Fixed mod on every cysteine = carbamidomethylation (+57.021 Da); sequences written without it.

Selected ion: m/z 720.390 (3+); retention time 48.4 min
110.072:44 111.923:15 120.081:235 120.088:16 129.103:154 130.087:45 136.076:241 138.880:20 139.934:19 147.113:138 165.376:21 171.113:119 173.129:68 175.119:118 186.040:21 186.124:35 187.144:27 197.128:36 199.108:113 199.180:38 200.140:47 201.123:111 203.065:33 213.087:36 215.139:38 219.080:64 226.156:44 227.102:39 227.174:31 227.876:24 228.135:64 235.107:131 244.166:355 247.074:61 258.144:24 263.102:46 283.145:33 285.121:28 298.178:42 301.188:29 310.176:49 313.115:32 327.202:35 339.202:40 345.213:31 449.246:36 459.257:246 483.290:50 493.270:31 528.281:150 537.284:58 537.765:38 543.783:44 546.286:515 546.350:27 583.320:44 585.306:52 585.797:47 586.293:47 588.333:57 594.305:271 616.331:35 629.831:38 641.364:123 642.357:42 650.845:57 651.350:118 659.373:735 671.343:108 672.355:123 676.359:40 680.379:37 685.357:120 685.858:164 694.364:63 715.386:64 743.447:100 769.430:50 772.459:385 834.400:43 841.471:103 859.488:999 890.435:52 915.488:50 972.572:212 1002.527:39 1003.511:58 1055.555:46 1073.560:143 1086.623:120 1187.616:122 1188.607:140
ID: TPVGKFLGDSANLSILSGGTPK
Reliability: fairly high, 90%
Mods: none
Cleavages seen: 16 of 21
Organism: Homo sapiens
Order not shown by the fragments: T1-P2, G4-K5, F6-L7, G8-D9
Ions assigned: y1 147.113 | y2 244.166 | y3 345.213 | y5 459.257 | y6 546.286 | y7 659.373 | y8 772.459 | y9 859.488 | y10 972.572 | y11 1086.623 | b2 199.108 | b3 298.178 | b5 483.290 | b7 743.447 | b9 915.488 | b10 1002.527 | b11 1073.560 | b11++ 537.284 | b12 1187.616 | b12++ 594.305 | b13++ 650.845 | b14++ 694.364 | y1-H2O 129.103 | y1-NH3 130.087 | y2-H2O 226.156 | y3-H2O 327.202 | y6-H2O 528.281 | y7-H2O 641.364 | y9-H2O 841.471 | b9-H2O++ 449.246 | b11-H2O 1055.555 | b12-H2O++ 585.306 | b12-NH3++ 585.797 | b14-H2O++ 685.357 | b14-NH3++ 685.858 | a2 171.113 | internal-LS-CO 173.129 | internal-GK 186.124 | internal-PV 197.128 | internal-IL-CO 199.180 | internal-NL-CO 200.140 | internal-LS 201.123 | internal-DS 203.065 | internal-IL 227.174 | internal-NL 228.135 | internal-LSG 258.144 | imm(F) 120.081

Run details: Sampled organism(s): Homo sapiens. Enzymatic digestion was performed using trypsin. Acquired with HCD fragmentation.